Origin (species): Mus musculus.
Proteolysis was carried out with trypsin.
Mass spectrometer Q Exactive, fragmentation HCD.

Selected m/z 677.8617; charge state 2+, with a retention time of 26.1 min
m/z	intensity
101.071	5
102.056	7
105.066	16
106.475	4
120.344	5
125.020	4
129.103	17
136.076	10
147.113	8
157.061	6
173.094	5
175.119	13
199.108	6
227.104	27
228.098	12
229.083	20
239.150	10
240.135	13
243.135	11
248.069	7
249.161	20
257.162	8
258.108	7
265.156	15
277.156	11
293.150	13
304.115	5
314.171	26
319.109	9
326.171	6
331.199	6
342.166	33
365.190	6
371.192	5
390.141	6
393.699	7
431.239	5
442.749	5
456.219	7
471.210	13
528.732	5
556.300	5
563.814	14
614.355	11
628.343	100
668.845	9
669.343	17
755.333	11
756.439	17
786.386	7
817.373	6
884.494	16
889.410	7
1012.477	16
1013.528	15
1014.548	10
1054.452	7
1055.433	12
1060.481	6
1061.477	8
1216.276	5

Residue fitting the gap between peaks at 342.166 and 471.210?
The two peaks differ by 129.044; this matches glutamate (E), residue mass 129.043.

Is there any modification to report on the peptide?
Affirmative: acetylation on the N-terminus.

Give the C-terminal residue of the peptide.
That is arginine (R).

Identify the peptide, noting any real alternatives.
[Acetyl]-GEIEQKPTPASR (confidence 0.99)

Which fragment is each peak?
  101.071 immonium Q
  102.056 immonium E
  175.119 y1
  199.108 internal-PT
  229.083 b2
  243.135 internal-EI
  257.162 internal-QK
  258.108 internal-EQ
  314.171 a3
  342.166 b3
  371.192 internal-IEQ
  442.749 y8²⁺
  471.210 b4
  563.814 y10²⁺
  628.343 y6
  668.845 precursor-H2O²⁺
  669.343 precursor-NH3²⁺
  756.439 y7
  884.494 y8
  1013.528 y9

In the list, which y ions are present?
y1, y6, y7, y8, y9 and y10.